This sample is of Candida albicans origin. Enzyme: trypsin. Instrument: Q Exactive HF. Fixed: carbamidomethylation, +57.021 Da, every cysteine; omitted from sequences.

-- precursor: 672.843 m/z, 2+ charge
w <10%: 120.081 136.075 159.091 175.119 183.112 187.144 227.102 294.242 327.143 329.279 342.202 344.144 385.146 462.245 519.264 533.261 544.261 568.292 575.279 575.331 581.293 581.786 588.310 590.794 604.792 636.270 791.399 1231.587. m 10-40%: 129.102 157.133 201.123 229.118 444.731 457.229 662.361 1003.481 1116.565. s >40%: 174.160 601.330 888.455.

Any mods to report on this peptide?
The answer is no.

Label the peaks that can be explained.
175.119 → y1 +R
462.245 → y3 +TW
575.331 → y4 +I
662.361 → y5 +S
791.399 → y6 +E
888.455 → y7 +P
444.731 → y7²⁺
1003.481 → y8 +D
1116.565 → y9 +I
1231.587 → y10 +D
229.118 → b2 +LD
342.202 → b3 +I
457.229 → b4 +D
201.123 → a2
227.102 → internal PE
344.144 → internal DID
159.091 → immonium W

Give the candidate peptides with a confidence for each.
LDIDPESITWR (confident, 99%)

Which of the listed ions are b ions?
b2, b3 and b4.

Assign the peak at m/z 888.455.
The peak at m/z 888.455 is y7: the last 7 residues (PESITWR), charge 1+.

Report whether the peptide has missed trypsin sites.
No site was missed.